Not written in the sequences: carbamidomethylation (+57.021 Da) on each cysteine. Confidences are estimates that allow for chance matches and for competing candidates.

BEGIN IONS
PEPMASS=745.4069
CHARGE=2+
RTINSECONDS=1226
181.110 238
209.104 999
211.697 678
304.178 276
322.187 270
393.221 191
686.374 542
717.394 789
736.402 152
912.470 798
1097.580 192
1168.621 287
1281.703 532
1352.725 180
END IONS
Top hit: HAIAGKPEPEELAK (confidence 0.90)
Mods: none; Formula: C66H108N18O21; Theoretical neutral mass: 1488.7936 Da; Error: +3.8 ppm; Share of listed intensity explained: 76%; Cleavages seen: 6 of 13; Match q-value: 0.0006; Order not shown by the fragments: G5-K6, P7-E8, P9-K14
Peak labels: 181.11 is a2, 209.10 is b2, 304.18 is b3-H2O, 322.19 is b3, 393.22 is b4, 686.37 is y6, 736.40 is parent-H2O++, 912.47 is y8, 1097.58 is y10, 1168.62 is y11, 1281.70 is y12, 1352.73 is y13

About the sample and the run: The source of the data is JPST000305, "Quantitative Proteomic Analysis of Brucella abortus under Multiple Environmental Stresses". Source organism: Brucella abortus. Recorded for this sample: strain: 104-M; material: cells. The digest was prepared with trypsin. The instrument in this experiment was Q Exactive.